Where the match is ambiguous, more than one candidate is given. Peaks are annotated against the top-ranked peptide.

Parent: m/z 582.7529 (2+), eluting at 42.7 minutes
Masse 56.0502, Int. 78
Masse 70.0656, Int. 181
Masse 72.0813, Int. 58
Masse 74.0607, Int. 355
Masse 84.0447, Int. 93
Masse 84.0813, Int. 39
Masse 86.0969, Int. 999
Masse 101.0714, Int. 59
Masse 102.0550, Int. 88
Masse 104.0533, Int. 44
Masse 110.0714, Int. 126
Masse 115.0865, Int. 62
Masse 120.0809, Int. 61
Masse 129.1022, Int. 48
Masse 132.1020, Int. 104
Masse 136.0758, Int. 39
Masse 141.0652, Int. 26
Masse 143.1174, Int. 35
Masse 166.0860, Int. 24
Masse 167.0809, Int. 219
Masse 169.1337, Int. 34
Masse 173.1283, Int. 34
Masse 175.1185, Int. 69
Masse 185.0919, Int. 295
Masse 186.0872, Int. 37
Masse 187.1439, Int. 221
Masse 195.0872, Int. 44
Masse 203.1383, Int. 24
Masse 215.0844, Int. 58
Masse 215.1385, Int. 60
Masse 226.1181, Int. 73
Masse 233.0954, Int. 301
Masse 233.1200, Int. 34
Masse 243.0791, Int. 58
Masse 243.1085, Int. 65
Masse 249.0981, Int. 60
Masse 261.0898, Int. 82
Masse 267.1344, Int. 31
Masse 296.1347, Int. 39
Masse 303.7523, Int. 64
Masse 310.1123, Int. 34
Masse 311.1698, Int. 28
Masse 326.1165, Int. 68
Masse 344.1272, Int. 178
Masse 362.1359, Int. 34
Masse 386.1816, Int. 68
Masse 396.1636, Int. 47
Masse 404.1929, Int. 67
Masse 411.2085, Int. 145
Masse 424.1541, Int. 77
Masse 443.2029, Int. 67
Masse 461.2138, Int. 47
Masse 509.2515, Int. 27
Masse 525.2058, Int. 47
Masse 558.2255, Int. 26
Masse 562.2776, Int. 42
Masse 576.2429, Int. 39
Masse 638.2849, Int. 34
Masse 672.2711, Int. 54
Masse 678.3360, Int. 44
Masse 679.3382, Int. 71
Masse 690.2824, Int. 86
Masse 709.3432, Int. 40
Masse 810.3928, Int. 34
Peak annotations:
mz,ion
74.0607,immonium T
84.0447,immonium E-H2O
86.0969,immonium L/I
102.0550,a1+
104.0533,immonium M
110.0714,immonium H
120.0809,immonium F
166.0860,y1+
187.1439,internal-TL-CO
195.0872,internal-GH
215.1385,internal-TL
233.0954,a2+
243.0791,b2-H2O+
261.0898,b2+
267.1344,y2+
296.1347,internal-GHT
310.1123,internal-DGH
344.1272,b3-H2O+
362.1359,b3+
386.1816,y3-H2O+
404.1929,y3+
424.1541,internal-NDGH
443.2029,y4-H2O+
461.2138,y4+
558.2255,y5-H2O+
576.2429,y5+
672.2711,y6-H2O+
690.2824,y6+
Potential peptides: {"EMTLNDGHTF": 0.99}
PTMs: none; Molecular formula: C49H73N13O18S; Monoisotopic mass: 1163.4917 Da; Mass error: -0.4 ppm; Intensity explained: 58%; Cleavages seen: 8 of 9; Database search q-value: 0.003; Cleavage: one end was not made by the enzyme; Stretches of unproven order: E1-M2

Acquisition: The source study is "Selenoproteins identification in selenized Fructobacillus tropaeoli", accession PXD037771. Derived from Fructobacillus tropaeoli. Cell-free extract separated by SEC (Superdex 200) with ICP-MS detection of Se; main peak collected, reduced (DTT), alkylated (iodoacetamide), trypsin digested on filter; nanoLC C18 90 min gradient, Q Exactive HF MS/MS. The sample: strain: CRL 2034; material: cell-free extract; medium: MRSf; time: 24 h growth; extract: size-exclusion chromatography selenium peak fraction, trypsin digest. The proteins were cleaved with trypsin. Fragmentation: HCD; instrument: Q Exactive HF.